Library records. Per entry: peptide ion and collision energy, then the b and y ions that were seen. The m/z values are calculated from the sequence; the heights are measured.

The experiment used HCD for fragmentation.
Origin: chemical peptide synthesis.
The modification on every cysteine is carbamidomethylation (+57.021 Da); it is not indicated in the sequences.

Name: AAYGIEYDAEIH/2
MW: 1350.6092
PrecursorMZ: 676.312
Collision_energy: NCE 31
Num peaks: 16
143.081 160 b2
156.077 999 y1
269.161 480 y2
306.145 150 b3
363.166 649 b4
398.203 160 y3
469.241 290 y4
476.250 90 b5
495.232 50 y8^2
584.267 300 y5
605.275 90 y10^2
747.331 599 y6
876.373 859 y7
989.457 180 y8
1046.479 539 y9
1209.542 100 y10

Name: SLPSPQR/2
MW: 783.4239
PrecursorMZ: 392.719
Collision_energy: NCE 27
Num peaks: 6
175.119 30 y1
201.123 150 b2
292.661 969 y5^2
400.230 410 y3
487.262 190 y4
584.315 999 y5

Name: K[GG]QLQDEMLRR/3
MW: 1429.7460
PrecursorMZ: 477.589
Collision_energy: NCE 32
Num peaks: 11
175.119 120 y1
288.176 60 y4^2
352.697 270 y5^2
371.204 30 b2
410.211 60 y6^2
474.240 170 y7^2
484.288 20 b3
530.782 999 y8^2
594.811 490 y9^2
704.387 50 y5
819.414 20 y6